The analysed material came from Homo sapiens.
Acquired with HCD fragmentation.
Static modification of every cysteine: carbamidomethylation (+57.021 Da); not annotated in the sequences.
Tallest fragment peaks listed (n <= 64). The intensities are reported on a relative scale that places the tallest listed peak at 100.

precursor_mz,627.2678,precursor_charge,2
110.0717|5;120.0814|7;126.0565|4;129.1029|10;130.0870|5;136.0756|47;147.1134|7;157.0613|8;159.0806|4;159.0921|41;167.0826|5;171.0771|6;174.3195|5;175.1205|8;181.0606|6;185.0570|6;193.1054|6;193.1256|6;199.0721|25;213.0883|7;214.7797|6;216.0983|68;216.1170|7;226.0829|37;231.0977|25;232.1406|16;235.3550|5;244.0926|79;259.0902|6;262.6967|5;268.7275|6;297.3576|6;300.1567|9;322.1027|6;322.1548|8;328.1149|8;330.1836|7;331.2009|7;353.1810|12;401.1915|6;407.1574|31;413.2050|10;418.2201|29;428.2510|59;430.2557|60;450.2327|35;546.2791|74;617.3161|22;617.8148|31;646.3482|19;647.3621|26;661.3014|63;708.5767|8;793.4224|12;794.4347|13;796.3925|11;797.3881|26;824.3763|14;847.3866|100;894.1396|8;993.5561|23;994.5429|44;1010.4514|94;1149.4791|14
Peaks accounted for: {"175.12": "y1", "232.14": "y2", "418.22": "y3", "546.28": "y4", "661.30": "y5", "847.39": "y6", "1010.45": "y7", "244.09": "b2", "407.16": "b3", "401.19": "y3-NH3", "322.15": "y5-H2O 2+", "226.08": "b2-H2O", "216.10": "a2", "136.08": "immonium Y", "159.09": "immonium W"}
What it could be:
#1 NEYWDQWGR: very high
Modifications: none
Monoisotopic mass: 1252.5261 Da
Precursor error: -4.1 ppm
Intensity explained: 51%
Backbone bonds with an ion: 7 of 8
Protein: Tumor necrosis factor receptor superfamily member 27 (EDA2R, Q9HAV5)
Species: Homo sapiens
Observed mass: 1252.521 Da
Order not shown by the fragments: N1-E2